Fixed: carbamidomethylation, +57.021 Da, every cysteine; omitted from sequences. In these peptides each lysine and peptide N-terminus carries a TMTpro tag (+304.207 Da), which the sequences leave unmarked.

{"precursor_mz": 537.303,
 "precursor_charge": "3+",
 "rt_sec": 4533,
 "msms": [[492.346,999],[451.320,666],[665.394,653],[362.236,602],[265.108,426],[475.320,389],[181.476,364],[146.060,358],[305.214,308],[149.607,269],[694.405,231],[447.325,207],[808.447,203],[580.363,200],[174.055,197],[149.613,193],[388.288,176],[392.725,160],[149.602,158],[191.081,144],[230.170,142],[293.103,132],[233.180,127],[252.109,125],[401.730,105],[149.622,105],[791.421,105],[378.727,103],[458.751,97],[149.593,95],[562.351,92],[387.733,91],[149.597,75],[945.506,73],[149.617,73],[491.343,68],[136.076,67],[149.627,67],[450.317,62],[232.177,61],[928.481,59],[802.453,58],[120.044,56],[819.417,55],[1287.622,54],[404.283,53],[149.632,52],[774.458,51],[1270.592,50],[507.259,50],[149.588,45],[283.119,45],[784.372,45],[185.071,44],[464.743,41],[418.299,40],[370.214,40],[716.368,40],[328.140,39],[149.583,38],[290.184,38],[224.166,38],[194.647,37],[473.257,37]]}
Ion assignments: 252.109 internal HN | 305.214 tag ion | 328.140 internal W[Trp->Kynurenin]H | 362.236 b1 | 392.725 b4-H2O++ | 401.730 b4++ | 447.325 a2 | 451.320 y1 | 458.751 b5++ | 464.743 y5-NH3++ | 473.257 y5++ | 475.320 b2 | 507.259 b6-NH3++ | 562.351 y2-H2O | 580.363 y2 | 665.394 b3 | 694.405 y3 | 774.458 a4 | 791.421 y4-NH3 | 802.453 b4 | 808.447 y4 | 928.481 y5-NH3 | 945.506 y5
Ranking: {"GIW[Trp->Kynurenin]HNNEK": 0.90}
Mods: oxidation to kynurenine on W3; Formula: C59[13C]14H114N16[15N]4O20; Monoisotopic mass: 1608.8869 Da; Matched intensity: 46%; Backbone bonds with an ion: 7 of 7; Order not fixed by the main ion series: none

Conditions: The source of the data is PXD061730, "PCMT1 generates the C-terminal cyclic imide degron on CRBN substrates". The study covers Homo sapiens and Mus musculus. Experimental condition: run type: fraction series; material: hippocampus; tmt channels: wild type and Crbn knockout mice (4 each); fraction: 14. Proteins were proteolysed with trypsin. The fragmentation method was HCD, and the measurements were made on Orbitrap Eclipse.